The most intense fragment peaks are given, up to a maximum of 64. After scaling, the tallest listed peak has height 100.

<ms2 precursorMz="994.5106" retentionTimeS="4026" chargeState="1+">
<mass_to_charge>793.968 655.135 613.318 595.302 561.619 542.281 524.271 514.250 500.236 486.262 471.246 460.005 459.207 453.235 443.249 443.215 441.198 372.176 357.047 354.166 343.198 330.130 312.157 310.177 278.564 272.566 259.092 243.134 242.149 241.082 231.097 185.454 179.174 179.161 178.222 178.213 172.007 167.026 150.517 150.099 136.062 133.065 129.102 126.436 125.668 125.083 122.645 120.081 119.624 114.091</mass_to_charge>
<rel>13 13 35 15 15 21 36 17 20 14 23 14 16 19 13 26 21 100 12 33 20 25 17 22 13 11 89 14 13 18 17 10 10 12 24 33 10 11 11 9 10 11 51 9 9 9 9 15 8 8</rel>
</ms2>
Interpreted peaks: 231.097: a2; 242.149: VAA internal; 259.092: b2; 343.198: AAVT internal; 372.176: b3; 443.249: a4; 453.235: y4; 471.246: b4; 524.271: y5; 542.281: b5; 595.302: b6-H2O; 613.318: b6
Call: EELVAAVTY
Estimated probability: 99%
Modifications: none | Molecular formula: C45H71N9O16 | Theoretical neutral mass: 993.5019 Da | Error: +1.5 ppm | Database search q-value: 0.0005 | Species: Homo sapiens

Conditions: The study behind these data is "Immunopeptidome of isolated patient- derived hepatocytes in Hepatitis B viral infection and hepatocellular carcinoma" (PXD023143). Species sampled: Homo sapiens. The sample: extract: HLA-I bound peptides (immunoprecipitation). Protease: none. MS2 spectra: HCD, acquired on Orbitrap Fusion Lumos.